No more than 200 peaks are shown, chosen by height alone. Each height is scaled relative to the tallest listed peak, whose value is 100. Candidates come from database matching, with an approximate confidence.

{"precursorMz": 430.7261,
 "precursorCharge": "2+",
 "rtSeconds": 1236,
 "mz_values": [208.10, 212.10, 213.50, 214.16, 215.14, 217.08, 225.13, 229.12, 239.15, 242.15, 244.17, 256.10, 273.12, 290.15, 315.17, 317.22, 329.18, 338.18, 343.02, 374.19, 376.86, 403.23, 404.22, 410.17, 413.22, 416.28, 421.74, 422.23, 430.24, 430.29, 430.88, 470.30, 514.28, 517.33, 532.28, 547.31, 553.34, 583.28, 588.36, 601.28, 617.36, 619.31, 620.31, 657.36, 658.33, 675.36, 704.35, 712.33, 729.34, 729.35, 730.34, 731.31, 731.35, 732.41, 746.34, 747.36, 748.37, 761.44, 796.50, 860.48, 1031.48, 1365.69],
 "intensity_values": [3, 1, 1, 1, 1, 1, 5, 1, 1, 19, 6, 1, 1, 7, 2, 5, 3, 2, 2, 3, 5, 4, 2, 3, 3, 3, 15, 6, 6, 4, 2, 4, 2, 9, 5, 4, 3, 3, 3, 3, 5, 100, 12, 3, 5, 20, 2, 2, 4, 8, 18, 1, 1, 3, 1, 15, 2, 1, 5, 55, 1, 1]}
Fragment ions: 290.15 y2, 403.23 y3, 532.28 y4, 619.31 y5, 374.19 y6^2+, 242.15 b2, 329.18 b3, 273.12 y2-17, 729.35 y6-18, 730.34 y6-17, 225.13 b2-17, 214.16 a2, 229.12 internal ID, 620.31 y5 M+1, 731.35 y6-17 M+1
Top candidate: LQSEIDR (98%)
Chemical formula: C35H61N11O14 | Calculated mass: 859.4399 Da | Mass error: -2.7 ppm | Backbone bonds with an ion: 5 of 6

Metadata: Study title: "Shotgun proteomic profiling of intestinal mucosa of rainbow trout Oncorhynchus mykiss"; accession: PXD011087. The sample originates from Oncorhynchus mykiss. Recorded for this sample: material: posterior intestinal mucosa; treatment: mock exposure (sterile tryptic soya broth); time: 3 days post exposure; extract: FASP tryptic digest. Proteolysis was carried out with trypsin. MS instrument: TripleTOF 5600.